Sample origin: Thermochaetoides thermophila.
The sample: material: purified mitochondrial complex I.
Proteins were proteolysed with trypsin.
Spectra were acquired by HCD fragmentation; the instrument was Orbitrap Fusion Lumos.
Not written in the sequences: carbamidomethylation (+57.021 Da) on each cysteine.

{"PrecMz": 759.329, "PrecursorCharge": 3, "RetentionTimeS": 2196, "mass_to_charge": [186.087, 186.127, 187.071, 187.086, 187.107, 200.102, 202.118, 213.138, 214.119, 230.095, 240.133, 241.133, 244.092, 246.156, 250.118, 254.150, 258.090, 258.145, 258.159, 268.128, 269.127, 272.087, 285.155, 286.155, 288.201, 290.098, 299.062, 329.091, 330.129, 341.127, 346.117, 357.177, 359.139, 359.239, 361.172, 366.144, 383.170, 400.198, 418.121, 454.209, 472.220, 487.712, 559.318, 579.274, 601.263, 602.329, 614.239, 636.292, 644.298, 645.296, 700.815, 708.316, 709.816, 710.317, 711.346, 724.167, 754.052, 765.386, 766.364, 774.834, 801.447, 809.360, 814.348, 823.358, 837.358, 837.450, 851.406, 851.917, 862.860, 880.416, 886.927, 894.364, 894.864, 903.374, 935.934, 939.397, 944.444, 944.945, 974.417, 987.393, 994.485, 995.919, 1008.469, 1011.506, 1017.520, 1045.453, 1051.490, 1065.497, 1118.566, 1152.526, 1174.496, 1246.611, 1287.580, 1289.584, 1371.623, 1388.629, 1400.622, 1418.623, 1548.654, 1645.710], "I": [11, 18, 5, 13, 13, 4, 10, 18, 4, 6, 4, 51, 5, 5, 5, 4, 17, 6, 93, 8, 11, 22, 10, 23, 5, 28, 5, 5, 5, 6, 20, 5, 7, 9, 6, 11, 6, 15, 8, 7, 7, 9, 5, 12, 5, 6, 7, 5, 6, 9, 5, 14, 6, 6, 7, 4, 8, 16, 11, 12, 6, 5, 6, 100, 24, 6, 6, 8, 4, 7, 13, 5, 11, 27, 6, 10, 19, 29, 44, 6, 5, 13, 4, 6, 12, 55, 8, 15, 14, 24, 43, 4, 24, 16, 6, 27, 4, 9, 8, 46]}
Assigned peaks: 823.36 [y(13)²⁺], 258.16 [a(2)], 1045.45 [y(8)], 1645.71 [y(13)], 974.42 [y(7)], 1174.50 [y(9)], 1388.63 [y(11)], 903.37 [y(14)²⁺], 837.36 [y(6)], 1287.58 [y(10)], 286.16 [b(2)], 346.12 [int NAC], 258.09 [int CP], 400.20 [b(3)], 708.32 [y(5)], 995.92 [y(16)²⁺], 579.27 [y(4)], 774.83 [y(12)²⁺], 186.09 [int NA], 894.86 [y(14)-NH3²⁺], 285.16 [int VNA], 487.71 [y(7)²⁺], 1548.65 [y(12)], 418.12 [int CPC], 359.14 [int PCT], 614.24 [b(5)-NH3], 454.21 [b(4)-NH3], 472.22 [int PCTL], 987.39 [y(16)-NH3²⁺], 230.10 [int CP-CO], 341.13 [int PCT-H2O], 644.30 [y(10)²⁺], 814.35 [y(13)-H2O²⁺], 383.17 [b(3)-NH3], 894.36 [y(14)-H2O²⁺], 288.20 [y(2)], 601.26 [int PCTLE], 214.12 [int VN]
Best match: WVNACPCTLEAHEECMLR
ID confidence: 0.99
Share of listed intensity explained: 55% | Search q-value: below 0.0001 | Protein's organism: Chaetomium thermophilum | Precursor neutral mass: 2274.965 Da | Stretches of unproven order: W1-V2, C15-M16, L17-R18